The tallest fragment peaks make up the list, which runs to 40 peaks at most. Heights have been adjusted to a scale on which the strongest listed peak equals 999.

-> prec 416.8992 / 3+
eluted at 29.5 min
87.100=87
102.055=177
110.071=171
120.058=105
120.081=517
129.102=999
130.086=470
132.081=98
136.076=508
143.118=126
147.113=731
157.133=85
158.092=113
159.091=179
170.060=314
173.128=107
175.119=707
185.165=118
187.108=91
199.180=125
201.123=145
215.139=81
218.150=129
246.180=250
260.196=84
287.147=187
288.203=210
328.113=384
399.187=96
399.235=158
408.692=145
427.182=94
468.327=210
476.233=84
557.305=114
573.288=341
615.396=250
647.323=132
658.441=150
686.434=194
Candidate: LKVYTAPDDVK - 90%
Modifications: none | Mass error: -0.3 ppm | Share of listed intensity explained: 44% | Neutral mass: 1247.676 Da
Labelled peaks:
y1-H2O: 129.102
y1-NH3: 130.086
imm(Y): 136.076
y1: 147.113
y2: 246.180
y5++: 287.147
int PDD: 328.113
int PDDV: 427.182
y4: 476.233
y5: 573.288

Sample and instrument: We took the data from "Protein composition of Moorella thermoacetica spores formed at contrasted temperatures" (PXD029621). The sample derives from Moorella thermoacetica ATCC 39073. Experimental condition: strain: ATCC 39073; material: spores; treatment: sporulation at 55 °C; medium: meat liver agar; extract: total spore protein extract. The proteins had been digested by trypsin. The instrument was Exactive Plus, and the fragmentation method was HCD.